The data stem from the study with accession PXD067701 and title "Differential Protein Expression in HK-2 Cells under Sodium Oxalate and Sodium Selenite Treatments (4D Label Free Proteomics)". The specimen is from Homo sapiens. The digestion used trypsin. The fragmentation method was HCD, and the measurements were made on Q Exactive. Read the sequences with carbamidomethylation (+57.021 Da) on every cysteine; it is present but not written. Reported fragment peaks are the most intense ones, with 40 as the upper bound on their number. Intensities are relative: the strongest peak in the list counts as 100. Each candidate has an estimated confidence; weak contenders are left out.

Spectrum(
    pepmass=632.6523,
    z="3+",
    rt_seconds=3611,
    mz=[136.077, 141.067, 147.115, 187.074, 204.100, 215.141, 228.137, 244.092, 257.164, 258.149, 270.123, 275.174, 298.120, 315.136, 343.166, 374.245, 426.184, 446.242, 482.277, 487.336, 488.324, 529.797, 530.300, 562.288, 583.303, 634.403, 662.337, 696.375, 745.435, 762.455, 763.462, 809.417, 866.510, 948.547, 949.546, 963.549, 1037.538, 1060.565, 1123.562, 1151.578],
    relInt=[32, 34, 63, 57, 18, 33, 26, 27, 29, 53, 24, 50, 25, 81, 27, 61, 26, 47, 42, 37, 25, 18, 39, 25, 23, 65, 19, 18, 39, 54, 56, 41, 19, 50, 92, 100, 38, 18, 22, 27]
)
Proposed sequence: GDVGMAELCPGLLHPSSR
Match confidence: 90%
Mods: only the fixed ones | Formula: C79H130N24O26S2 | Error: +16.9 ppm | Matched intensity: 19% | Bond coverage: 6 of 17 | From protein: Ribonuclease inhibitor (RNH1, P13489) | Residues: 240-257 | Taxon: Homo sapiens | Cleavage: one end was not made by the enzyme | Order not shown by the fragments: G1-L8, G11-L12, P15-R18
Assigned peaks: 446.242 [y4]; 583.303 [y5]; 696.375 [y6]; 866.510 [y8]; 963.549 [y9]; 482.277 [y9^2]; 1123.562 [y10]; 562.288 [y10^2]